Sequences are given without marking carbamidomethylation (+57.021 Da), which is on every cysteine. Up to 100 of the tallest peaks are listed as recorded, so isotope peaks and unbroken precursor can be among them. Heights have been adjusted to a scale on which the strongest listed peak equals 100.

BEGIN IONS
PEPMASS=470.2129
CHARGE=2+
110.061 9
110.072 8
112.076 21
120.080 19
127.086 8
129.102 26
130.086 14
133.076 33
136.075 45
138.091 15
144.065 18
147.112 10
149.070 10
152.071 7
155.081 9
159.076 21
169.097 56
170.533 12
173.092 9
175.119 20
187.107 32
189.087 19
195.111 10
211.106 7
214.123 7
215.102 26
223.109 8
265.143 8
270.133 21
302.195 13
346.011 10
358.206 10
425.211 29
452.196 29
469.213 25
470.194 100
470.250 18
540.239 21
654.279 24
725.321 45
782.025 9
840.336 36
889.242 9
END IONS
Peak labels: 175.119 [y1 +R], 425.211 [y3 +SY], 540.239 [y4 +D], 654.279 [y5 +N], 725.321 [y6 +A], 840.336 [y7 +D], 215.102 [b2 +VD], 187.107 [a2], 136.075 [imm. Y]
Shortlist:
#1 VDANDSYR, 99%
Chemical formula: C38H58N12O16
Precursor mass error: +2.0 ppm
Intensity explained: 31%
Bonds covered: 6 of 7
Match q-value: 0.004
Measured neutral mass: 938.411 Da

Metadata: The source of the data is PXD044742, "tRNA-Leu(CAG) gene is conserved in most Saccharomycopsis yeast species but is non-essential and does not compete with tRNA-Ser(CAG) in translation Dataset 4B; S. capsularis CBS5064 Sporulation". Derived from Saccharomycopsis capsularis. Conditions of this sample: strain: CBS 5064; material: cells; treatment: sporulation conditions; medium: YM agar; time: 24 days at 25 °C. Cleavage enzyme: trypsin. MS used: Q Exactive. Peaks come from MaxQuant's processed lists, in which most multiply charged fragments are given as 1+.